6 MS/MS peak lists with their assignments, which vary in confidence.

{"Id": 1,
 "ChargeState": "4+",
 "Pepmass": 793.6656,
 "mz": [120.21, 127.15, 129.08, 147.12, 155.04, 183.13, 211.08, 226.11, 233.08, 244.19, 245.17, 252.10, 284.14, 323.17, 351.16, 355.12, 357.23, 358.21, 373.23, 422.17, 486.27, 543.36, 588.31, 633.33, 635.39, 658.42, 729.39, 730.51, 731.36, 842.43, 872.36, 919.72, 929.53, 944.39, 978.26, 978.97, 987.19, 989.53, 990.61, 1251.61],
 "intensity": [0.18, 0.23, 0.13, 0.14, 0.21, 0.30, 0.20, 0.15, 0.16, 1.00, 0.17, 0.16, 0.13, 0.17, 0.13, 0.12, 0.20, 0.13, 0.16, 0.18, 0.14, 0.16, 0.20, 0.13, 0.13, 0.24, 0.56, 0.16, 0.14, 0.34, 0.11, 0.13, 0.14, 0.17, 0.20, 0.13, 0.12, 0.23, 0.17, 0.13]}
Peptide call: no confident match

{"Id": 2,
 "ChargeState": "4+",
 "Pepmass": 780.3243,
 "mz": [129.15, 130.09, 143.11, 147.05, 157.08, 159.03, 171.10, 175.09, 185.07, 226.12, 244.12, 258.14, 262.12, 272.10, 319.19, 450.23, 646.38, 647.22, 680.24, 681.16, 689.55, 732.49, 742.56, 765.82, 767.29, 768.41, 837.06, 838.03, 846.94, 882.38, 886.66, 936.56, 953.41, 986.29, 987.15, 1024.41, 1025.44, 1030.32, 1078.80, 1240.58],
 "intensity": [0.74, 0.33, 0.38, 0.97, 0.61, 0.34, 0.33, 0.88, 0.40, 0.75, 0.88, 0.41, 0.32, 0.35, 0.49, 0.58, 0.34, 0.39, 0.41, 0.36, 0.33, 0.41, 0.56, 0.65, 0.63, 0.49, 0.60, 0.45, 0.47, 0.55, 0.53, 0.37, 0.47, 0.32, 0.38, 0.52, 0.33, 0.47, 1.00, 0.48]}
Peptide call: SSSSTTASSS[+79.9663]PSTVVHSAHSEAADSTEMGDK, probability 0.30; alternatively SSSSTTAS[+79.9663]SSPSTVVHSAHSEAADSTEMGDK, probability 0.10; alternatively SSS[+79.9663]STTASSSPSTVVHSAHSEAADSTEMGDK, probability 0.10; alternatively SSSS[+79.9663]TTASSSPSTVVHSAHSEAADSTEMGDK, probability 0.10
These differ only in where the modification sits.
Annotation under the best match:
1078.80	y(21)(2+)
147.05	y(1) or a(2)
175.09	b(2)
244.12	b(3)-H2O or y(2)-H2O
129.15	y(1)-H2O
767.29	y(7)
157.08	b(2)-H2O
837.06	y(16)(2+)
450.23	y(4) or b(5)
882.38	y(8)
886.66	y(17)(2+)
1024.41	y(10)
319.19	y(3)
1240.58	y(12)
953.41	y(9)
1030.32	y(20)(2+)
680.24	y(6)
1025.44	y(10) iso1
262.12	y(2) or b(3)
986.29	y(19)(2+)

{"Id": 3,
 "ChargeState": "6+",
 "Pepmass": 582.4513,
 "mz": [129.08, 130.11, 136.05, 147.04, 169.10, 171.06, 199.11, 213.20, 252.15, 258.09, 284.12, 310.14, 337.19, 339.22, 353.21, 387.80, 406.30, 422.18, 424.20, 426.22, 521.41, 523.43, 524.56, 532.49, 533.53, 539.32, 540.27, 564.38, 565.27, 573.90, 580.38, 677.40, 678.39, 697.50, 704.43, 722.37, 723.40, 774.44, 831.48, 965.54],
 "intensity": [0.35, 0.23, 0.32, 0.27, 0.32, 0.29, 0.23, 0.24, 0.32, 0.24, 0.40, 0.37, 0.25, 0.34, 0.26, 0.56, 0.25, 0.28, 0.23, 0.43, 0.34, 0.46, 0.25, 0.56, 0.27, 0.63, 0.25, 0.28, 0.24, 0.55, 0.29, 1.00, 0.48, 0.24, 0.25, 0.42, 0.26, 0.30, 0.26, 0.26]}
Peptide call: no peptide assigned

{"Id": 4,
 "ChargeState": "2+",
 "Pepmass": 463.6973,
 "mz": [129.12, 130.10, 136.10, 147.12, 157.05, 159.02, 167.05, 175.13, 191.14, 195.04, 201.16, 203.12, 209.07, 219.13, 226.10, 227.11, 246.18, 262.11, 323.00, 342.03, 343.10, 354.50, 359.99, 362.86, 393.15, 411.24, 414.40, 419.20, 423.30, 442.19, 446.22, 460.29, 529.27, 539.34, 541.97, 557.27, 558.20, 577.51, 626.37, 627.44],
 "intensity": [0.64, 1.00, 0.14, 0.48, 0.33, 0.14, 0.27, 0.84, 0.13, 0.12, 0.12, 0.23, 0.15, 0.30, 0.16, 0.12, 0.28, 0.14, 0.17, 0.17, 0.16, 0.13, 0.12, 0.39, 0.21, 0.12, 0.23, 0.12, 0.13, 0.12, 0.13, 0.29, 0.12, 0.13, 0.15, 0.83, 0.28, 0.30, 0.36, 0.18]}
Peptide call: TTPS[+79.9663]PTDK, probability 0.80; alternatively TT[+79.9663]PSPTDK, probability 0.10
These differ only in where the modification sits.
Source protein: OTU domain-containing protein 7A (Otud7a, Q8R554)
Annotation under the best match:
130.10	y(1)-NH3
175.13	a(2)
129.12	y(1)-H2O
147.12	y(1)
362.86	y(6)(2+)
626.37	y(6)-H3PO4
460.29	y(4)
203.12	b(2)
627.44	y(6)-H3PO4 iso1
262.11	y(2)
529.27	y(5)-H3PO4

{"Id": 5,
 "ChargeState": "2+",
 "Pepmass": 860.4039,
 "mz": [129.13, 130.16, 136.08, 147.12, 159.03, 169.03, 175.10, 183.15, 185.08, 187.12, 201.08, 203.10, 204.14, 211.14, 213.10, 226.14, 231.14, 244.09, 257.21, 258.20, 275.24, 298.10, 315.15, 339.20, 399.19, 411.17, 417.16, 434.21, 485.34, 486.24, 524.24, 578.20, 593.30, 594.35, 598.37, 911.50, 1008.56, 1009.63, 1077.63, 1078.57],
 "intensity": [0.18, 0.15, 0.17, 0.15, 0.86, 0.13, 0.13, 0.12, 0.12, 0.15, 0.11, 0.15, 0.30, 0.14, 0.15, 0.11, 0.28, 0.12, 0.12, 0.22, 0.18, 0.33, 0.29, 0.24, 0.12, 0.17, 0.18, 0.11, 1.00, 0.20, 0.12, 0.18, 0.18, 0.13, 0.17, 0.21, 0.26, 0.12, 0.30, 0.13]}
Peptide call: TEWQPS[+79.9663]PTDIPLQK, probability 0.99
Monoisotopic mass: 1718.7917 Da
Source protein: Ankyrin-2 (Ank2, Q8C8R3)
Annotation:
485.34	y(4)
159.03	Imm-W
1077.63	y(10)-H3PO4
231.14	b(2)
258.20	y(2)-NH3
911.50	y(8)
486.24	y(4) iso1
417.16	b(3)
275.24	y(2)
129.13	y(1)-H2O
598.37	y(5)
213.10	b(2)-H2O
147.12	y(1)
203.10	a(2)
1078.57	y(9)
257.21	y(2)-H2O
399.19	b(3)-H2O

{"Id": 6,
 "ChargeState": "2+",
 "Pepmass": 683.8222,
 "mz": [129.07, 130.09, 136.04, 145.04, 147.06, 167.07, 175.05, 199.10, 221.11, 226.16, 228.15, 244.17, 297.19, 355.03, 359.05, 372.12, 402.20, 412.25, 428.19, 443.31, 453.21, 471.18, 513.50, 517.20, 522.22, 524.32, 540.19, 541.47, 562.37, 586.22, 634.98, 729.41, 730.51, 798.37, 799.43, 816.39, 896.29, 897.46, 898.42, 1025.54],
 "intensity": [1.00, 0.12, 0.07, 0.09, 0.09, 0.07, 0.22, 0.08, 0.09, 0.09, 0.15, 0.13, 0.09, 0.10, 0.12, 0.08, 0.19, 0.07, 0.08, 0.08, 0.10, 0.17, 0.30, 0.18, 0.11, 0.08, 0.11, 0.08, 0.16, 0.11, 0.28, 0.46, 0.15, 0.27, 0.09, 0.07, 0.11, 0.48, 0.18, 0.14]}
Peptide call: SGVKVS[+79.9663]PDDVQR, probability 0.99
Monoisotopic mass: 1365.6290 Da
Source protein: Interferon-induced, double-stranded RNA-activated protein kinase (Eif2ak2, Q03963)
Annotation:
897.46	y(8)-H3PO4
729.41	y(6)
513.50	y(9)-H3PO4(2+)
634.98	p-H3PO4(2+)
798.37	y(7)-H3PO4
175.05	y(1)
402.20	y(3)
517.20	y(4)
898.42	y(8)-H3PO4 iso1
471.18	b(5)
562.37	y(9)(2+)
730.51	y(6) iso1
1025.54	y(9)-H3PO4
244.17	b(3)
896.29	y(7)
540.19	b(6)-H3PO4
453.21	b(5)-H2O
355.03	b(4)-NH3
226.16	b(3)-H2O
145.04	b(2)
799.43	y(7)-H3PO4 iso1
443.31	a(5)
372.12	b(4)

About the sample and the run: Sample source (organism): Mus musculus. The data come from Orbitrap Fusion Lumos. MS2 resolution: low (0.5 m/z tolerance).